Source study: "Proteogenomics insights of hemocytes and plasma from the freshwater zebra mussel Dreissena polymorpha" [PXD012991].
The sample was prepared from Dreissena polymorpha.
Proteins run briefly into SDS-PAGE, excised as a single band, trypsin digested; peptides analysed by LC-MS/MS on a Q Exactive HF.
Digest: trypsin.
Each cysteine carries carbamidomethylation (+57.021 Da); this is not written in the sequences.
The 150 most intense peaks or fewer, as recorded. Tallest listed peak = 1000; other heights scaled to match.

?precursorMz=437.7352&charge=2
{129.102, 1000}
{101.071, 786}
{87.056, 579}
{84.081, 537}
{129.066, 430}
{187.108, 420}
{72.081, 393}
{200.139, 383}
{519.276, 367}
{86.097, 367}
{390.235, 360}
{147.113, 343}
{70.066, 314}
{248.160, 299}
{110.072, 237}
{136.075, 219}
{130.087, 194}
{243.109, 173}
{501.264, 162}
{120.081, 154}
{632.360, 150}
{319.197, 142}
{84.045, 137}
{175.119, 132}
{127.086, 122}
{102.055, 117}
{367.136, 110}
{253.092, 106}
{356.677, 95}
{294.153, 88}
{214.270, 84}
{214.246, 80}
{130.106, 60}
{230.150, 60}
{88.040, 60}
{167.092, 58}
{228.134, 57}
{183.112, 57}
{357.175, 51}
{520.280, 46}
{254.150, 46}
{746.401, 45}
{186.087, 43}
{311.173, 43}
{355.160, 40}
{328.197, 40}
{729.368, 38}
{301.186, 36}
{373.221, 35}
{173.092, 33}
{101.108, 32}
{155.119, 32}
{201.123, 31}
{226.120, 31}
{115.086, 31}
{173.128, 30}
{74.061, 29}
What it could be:
* GANIEAATK [99%]
PTMs: none; Calculated mass: 873.4556 Da; Precursor mass error: +0.3 ppm; Intensity explained: 73%; Cleavages seen: 7 of 8; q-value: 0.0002; Protein: Ankyrin (DPMN_032706, A0A9D4RKC4); Location: 72-80; Neutral mass: 873.456 Da; Order taken from the database: G1-A2
Peak assignments:
74.061  imm. T
84.045  imm. E-H2O
84.081  imm. K-NH3
86.097  imm. L/I
87.056  imm. N
101.071  a2+
101.108  imm. K
102.055  imm. E
129.066  b2+
129.102  y1-H2O+
130.087  y1-NH3+
130.106  y1-H2O+ isotope
147.113  y1+
173.092  int. AT
186.087  int. AN
187.108  y4-NH3++
200.139  int. NI-CO
228.134  int. NI
230.150  y2-H2O+
243.109  b3+
248.160  y2+
301.186  y3-H2O+
319.197  y3+
357.175  int. NIE
390.235  y4+
501.264  y5-H2O+
519.276  y5+
520.280  y5+ isotope
632.360  y6+
746.401  y7+